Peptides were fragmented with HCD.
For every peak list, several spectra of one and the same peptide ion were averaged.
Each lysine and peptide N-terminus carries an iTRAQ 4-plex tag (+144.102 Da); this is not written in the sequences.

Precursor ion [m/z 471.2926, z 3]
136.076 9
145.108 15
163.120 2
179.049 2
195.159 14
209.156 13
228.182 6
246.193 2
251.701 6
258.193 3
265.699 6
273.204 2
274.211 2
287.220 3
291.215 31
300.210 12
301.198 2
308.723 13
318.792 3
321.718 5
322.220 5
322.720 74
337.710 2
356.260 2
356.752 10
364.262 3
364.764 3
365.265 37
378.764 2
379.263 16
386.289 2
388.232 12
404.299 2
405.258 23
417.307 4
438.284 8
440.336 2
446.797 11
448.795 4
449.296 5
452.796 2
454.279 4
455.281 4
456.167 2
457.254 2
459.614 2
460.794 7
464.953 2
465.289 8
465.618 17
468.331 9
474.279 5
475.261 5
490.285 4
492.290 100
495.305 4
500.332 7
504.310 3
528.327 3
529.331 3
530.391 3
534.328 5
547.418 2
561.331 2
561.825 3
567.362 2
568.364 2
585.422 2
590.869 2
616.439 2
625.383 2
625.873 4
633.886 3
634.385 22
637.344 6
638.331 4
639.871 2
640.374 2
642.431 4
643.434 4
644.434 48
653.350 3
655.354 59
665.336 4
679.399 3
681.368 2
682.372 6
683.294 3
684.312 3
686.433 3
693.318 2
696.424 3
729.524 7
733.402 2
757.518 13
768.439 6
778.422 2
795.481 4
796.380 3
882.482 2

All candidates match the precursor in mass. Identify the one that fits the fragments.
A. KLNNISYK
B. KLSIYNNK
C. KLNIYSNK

C = KLNIYSNK.

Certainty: confident
Peak annotations: 136.08 [imm Y], 145.11 [cleaved tag], 209.16 [b1^2+], 265.70 [b2^2+], 273.20 [y1-18], 291.22 [y1], 322.72 [b3^2+], 379.26 [b4^2+], 388.23 [y2-17], 405.26 [y2], 417.31 [b1], 460.79 [b5^2+], 465.29 [precursor-18^3+], 465.62 [precursor-17^3+], 474.28 [y3-18], 475.26 [y3-17], 492.29 [y3], 495.31 [b6-18^2+], 504.31 [b6^2+], 530.39 [b2], 561.33 [b7^2+], 616.44 [a3], 637.34 [y4-18], 638.33 [y4-17], 644.43 [b3], 655.35 [y4], 729.52 [a4], 757.52 [b4], 768.44 [y5], 882.48 [y6]